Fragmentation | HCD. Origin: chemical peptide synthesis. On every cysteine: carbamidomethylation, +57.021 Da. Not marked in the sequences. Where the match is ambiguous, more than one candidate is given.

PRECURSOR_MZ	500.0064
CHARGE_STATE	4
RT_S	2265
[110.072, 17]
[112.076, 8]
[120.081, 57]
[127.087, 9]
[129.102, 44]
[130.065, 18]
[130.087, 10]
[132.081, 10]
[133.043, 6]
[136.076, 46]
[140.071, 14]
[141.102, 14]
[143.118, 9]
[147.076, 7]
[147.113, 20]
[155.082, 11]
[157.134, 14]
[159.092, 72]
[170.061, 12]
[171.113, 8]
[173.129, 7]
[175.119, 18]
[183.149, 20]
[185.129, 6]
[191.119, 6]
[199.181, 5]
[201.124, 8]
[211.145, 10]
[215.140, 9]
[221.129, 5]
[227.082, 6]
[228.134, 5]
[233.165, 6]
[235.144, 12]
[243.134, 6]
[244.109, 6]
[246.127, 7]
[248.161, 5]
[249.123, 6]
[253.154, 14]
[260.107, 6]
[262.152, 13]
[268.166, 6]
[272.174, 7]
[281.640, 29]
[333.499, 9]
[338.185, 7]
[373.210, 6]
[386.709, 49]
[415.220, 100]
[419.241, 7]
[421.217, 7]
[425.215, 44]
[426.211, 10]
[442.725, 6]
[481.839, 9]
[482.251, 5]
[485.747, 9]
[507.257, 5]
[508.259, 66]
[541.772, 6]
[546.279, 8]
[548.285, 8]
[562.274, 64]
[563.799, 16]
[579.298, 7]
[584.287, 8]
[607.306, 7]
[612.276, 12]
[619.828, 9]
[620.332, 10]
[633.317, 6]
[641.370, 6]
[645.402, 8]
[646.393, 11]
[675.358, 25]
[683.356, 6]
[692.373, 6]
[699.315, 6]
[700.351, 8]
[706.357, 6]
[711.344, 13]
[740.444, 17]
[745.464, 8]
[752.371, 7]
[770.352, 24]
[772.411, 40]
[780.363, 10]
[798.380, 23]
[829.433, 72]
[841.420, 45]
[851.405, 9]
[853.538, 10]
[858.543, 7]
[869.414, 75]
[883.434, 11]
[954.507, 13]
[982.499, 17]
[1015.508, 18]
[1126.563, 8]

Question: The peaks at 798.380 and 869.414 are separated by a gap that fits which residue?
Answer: That is a gap of 71.034, so it matches alanine (A) (residue mass 71.037).

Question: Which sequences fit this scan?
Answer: VYRYESAIWGPLHYSR
Estimated confidence: secure

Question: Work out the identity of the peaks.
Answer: immonium H (110.07) | int GP-28 (127.09) | immonium Y (136.08) | int GP (155.08) | int AI-28 (157.13) | immonium W (159.09) | y1 (175.12) | int PL-28 (183.15) | int AI (185.13) | int PL (211.15) | a2 (235.14) | int WG (244.11) | y2 (262.15) | int GPL (268.17) | y4^2 (281.64) | y5^2 (338.19) | y6^2 (386.71) | y7^2 (415.22) | b3 (419.24) | y3 (425.22) | b7-18^2 (426.21) | y8^2 (508.26) | y4 (562.27) | b14^3 (579.30) | int YRYE (612.28) | y15^3 (633.32) | y5 (675.36) | a5 (683.36) | b5 (711.34) | y6 (772.41) | b6-18 (780.36) | b6 (798.38) | y7 (829.43) | a7 (841.42) | b7-18 (851.41) | b7 (869.41) | a8 (954.51) | b8 (982.50) | y8 (1015.51)

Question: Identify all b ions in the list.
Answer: b3, b5, b6, b7, b8 and b14.

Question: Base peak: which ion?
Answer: m/z 415.220 is assigned as y7^2, that is, the last 7 residues (GPLHYSR), charge 2+.

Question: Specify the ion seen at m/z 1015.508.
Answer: The peak at m/z 1015.508 is assigned to y8, which represents the last 8 residues (WGPLHYSR), charge 1+.

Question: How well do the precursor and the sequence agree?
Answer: Calculated m/z 500.0062 implies an error of +0.5 ppm.